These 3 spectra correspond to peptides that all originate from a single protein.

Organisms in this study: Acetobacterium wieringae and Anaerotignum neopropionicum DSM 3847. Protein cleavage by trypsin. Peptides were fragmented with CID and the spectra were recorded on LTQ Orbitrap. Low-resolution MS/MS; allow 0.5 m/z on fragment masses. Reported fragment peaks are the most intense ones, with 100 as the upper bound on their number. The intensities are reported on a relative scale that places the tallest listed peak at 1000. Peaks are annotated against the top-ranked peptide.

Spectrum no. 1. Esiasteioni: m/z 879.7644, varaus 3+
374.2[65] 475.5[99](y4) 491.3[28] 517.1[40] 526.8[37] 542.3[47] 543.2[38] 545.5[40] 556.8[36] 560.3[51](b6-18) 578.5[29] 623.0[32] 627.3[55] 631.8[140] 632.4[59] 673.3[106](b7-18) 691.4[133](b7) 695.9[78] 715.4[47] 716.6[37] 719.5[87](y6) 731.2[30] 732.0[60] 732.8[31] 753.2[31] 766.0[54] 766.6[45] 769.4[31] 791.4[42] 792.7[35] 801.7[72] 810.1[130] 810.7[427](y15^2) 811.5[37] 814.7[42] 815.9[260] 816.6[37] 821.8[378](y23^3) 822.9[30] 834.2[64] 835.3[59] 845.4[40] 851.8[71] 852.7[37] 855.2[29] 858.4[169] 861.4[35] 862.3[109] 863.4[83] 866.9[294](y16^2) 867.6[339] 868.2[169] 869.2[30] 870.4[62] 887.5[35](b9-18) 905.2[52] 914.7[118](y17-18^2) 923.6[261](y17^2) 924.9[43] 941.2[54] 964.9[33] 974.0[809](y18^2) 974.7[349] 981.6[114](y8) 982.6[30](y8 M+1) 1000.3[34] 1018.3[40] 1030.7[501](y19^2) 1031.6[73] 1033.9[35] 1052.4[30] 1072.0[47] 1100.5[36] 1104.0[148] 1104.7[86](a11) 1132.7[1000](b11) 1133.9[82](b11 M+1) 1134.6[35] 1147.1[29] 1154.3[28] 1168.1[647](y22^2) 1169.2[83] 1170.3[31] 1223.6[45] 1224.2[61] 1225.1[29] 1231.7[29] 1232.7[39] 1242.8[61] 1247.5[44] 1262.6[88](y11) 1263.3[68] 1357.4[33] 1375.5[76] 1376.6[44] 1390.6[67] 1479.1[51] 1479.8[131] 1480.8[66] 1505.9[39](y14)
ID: SSQSGMITLLNDGAPIAFDEDEAKK
ID confidence: 0.99

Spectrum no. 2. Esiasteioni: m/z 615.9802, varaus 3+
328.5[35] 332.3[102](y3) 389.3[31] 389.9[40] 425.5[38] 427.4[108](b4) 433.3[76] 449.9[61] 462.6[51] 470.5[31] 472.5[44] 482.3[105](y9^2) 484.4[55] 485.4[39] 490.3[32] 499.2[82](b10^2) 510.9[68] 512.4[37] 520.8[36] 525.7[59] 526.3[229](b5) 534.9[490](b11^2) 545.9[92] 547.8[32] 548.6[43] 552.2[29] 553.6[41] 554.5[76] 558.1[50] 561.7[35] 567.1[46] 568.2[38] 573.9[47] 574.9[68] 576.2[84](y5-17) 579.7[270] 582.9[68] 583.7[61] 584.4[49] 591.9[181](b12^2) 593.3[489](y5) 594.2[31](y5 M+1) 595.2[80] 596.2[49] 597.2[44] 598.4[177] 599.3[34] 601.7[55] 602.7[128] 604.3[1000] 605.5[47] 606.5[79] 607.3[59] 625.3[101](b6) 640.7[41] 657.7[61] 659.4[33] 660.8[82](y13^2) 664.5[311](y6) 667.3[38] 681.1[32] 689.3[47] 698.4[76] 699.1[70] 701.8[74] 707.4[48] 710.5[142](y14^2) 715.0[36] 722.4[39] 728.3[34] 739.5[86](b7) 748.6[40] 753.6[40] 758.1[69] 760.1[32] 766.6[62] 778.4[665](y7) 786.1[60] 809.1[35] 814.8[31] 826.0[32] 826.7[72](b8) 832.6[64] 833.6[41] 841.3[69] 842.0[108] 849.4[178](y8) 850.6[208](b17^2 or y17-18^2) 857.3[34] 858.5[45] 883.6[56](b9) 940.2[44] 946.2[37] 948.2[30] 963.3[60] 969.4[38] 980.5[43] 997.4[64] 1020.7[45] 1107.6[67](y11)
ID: KQAVVVNSGNANAC(cam)TGQK
ID confidence: 0.99

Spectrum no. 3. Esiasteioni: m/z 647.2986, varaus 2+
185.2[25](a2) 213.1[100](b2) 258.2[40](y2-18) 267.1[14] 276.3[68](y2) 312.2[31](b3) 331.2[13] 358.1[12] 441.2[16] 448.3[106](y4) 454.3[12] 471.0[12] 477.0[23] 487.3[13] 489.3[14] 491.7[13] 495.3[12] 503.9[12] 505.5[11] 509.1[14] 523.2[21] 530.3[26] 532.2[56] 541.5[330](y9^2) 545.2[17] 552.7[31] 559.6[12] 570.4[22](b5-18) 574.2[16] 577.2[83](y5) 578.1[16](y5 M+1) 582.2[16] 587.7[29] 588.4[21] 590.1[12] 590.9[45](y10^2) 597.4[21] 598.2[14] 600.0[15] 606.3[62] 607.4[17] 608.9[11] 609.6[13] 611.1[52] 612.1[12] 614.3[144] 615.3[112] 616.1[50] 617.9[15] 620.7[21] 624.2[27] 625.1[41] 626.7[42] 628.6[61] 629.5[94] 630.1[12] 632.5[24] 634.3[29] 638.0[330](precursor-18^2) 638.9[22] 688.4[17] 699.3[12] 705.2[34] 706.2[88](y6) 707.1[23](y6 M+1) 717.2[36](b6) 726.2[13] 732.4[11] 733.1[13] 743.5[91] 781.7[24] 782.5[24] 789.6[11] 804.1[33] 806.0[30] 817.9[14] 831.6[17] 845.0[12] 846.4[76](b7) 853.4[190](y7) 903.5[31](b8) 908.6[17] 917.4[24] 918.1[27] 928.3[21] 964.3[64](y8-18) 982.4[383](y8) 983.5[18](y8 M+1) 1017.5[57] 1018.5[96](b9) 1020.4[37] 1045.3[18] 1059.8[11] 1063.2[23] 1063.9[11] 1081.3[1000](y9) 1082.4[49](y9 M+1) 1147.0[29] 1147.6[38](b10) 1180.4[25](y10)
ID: IVVEM(ox)EEGDEK
ID confidence: 0.99

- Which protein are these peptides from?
  Arginine biosynthesis bifunctional protein ArgJ (argJ, A0ABY6HDT3, Acetobacterium wieringae).

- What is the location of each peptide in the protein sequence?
  KQAVVVNSGNANACTGQK (69-86), SSQSGMITLLNDGAPIAFDEDEAKK (343-367), IVVEMEEGDEK (376-386).

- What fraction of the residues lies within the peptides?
  13% of the protein: 54 of 407 residues.